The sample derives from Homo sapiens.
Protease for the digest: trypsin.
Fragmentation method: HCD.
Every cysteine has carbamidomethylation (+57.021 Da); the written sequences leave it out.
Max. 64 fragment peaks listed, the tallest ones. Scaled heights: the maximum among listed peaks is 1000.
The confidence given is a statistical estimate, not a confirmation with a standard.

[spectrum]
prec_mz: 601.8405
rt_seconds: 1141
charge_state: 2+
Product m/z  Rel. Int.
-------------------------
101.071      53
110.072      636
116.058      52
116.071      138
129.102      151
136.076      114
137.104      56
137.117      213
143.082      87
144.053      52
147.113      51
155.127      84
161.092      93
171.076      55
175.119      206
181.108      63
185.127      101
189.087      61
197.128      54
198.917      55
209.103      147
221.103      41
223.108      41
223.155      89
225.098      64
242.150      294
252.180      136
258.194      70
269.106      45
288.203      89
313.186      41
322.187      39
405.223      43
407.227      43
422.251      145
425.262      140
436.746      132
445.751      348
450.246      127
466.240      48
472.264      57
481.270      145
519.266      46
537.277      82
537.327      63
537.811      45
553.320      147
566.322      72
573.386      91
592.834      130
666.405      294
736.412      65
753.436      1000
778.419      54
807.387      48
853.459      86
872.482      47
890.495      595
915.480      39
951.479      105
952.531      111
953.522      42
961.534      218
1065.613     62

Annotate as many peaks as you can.
175.119 [y1 +R] | 288.203 [y2 +L] | 425.262 [y3 +H] | 553.320 [y4 +Q] | 666.405 [y5 +L] | 753.436 [y6 +S] | 890.495 [y7 +H] | 445.751 [y7(2+)] | 961.534 [y8 +A] | 481.270 [y8(2+)] | 537.811 [y9(2+) +L] | 566.322 [y10(2+) +G] | 242.150 [b3 +AGL] | 313.186 [b4 +A] | 450.246 [b5 +H] | 537.277 [b6 +S] | 778.419 [b8 +LQ] | 915.480 [b9 +H] | 736.412 [y6-NH3] | 872.482 [y7-H2O] | 436.746 [y7-H2O(2+)] | 472.264 [y8-H2O(2+)] | 519.266 [b6-H2O] | 101.071 [a2] | 422.251 [a5] | 592.834 [precursor-H2O(2+)] | 181.108 [internal-AH-CO] | 185.127 [internal-LA] | 209.103 [internal-AH] | 225.098 [internal-HS] | 322.187 [internal-LAH] | 466.240 [internal-HSLQ] | 110.072 [immonium H]

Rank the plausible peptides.
AGLAHSLQHLR - confident, 99%

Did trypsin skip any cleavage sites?
Missed cleavages: none.

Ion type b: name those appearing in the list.
b3, b4, b5, b6, b8 and b9.

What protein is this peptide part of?
Neugrin (NGRN, Q9NPE2), residues 144 to 154.